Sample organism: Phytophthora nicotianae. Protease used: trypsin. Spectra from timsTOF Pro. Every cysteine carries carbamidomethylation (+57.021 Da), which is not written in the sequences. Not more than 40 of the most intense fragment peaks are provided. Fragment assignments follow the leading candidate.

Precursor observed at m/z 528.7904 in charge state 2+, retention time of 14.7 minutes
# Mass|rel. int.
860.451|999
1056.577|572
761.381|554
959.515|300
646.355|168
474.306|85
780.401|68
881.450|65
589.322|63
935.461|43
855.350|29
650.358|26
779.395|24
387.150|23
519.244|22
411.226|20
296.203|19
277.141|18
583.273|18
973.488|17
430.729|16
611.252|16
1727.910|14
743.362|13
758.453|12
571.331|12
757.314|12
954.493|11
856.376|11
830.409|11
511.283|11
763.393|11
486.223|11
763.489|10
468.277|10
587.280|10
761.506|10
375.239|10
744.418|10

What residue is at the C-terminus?
Arginine, R.

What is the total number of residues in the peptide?
The peptide is 10 residues long.

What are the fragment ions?
y3 (375.239), y4 (474.306), y6 (646.355), y7 (761.381), y8 (860.451), y8^2 (430.729), y9 (959.515), b4 (411.226), b6 (583.273), prec (1056.577), VDGD internal (387.150)

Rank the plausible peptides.
PVVDGDVVTR [99%]

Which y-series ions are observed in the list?
y3, y4, y6, y7, y8 and y9.

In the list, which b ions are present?
b4 and b6.

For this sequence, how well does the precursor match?
Taking 528.7878 as the calculated m/z, the error equals +4.8 ppm.